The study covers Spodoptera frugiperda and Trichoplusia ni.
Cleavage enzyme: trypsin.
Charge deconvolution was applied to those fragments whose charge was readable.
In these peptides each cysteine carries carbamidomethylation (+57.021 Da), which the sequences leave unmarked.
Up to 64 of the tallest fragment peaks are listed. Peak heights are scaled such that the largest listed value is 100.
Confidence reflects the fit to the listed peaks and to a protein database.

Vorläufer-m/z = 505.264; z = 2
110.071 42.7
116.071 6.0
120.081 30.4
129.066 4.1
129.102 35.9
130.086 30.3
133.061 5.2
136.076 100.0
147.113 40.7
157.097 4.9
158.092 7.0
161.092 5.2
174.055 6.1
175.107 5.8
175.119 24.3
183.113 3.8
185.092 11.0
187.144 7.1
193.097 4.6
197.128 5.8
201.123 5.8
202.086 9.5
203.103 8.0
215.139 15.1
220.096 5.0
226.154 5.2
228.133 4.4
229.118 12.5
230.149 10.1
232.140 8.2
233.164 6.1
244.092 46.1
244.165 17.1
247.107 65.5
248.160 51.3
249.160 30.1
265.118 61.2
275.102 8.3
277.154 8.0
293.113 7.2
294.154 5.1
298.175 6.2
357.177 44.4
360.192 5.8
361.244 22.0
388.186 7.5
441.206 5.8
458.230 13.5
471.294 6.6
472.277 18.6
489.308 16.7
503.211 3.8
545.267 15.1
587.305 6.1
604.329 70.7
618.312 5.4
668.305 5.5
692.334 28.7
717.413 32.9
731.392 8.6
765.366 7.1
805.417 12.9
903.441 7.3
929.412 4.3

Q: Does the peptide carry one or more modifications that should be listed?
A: None to report.

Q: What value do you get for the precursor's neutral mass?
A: Neutral mass: 1008.513 Da; formula: (m/z − 1.00728) × 2.

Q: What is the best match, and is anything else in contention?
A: EYIDQITK
Est. probability: 99%

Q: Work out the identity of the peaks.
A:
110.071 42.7 unknown
116.071 6.0 unknown
120.081 30.4 unknown
129.066 4.1 unknown
129.102 35.9 y1-H2O
130.086 30.3 y1-NH3
133.061 5.2 unknown
136.076 100.0 immonium Y
147.113 40.7 y1
157.097 4.9 unknown
158.092 7.0 unknown
161.092 5.2 unknown
174.055 6.1 unknown
175.107 5.8 unknown
175.119 24.3 unknown
183.113 3.8 unknown
185.092 11.0 unknown
187.144 7.1 internal IT-CO
193.097 4.6 unknown
197.128 5.8 internal IT-H2O
201.123 5.8 internal ID-CO
202.086 9.5 unknown
203.103 8.0 unknown
215.139 15.1 internal IT
220.096 5.0 unknown
226.154 5.2 unknown
228.133 4.4 unknown
229.118 12.5 internal ID
230.149 10.1 y2-H2O
232.140 8.2 unknown
233.164 6.1 unknown
244.092 46.1 internal DQ
244.165 17.1 unknown
247.107 65.5 unknown
248.160 51.3 y2
249.160 30.1 internal YI-CO
265.118 61.2 a2
275.102 8.3 b2-H2O
277.154 8.0 internal YI
293.113 7.2 b2
294.154 5.1 y5-NH3++
298.175 6.2 unknown
357.177 44.4 internal IDQ
360.192 5.8 unknown
361.244 22.0 y3
388.186 7.5 b3-H2O
441.206 5.8 unknown
458.230 13.5 unknown
471.294 6.6 y4-H2O
472.277 18.6 y4-NH3
489.308 16.7 y4
503.211 3.8 b4-H2O
545.267 15.1 unknown
587.305 6.1 y5-NH3
604.329 70.7 y5
618.312 5.4 unknown
668.305 5.5 unknown
692.334 28.7 unknown
717.413 32.9 y6
731.392 8.6 unknown
765.366 7.1 unknown
805.417 12.9 unknown
903.441 7.3 unknown
929.412 4.3 unknown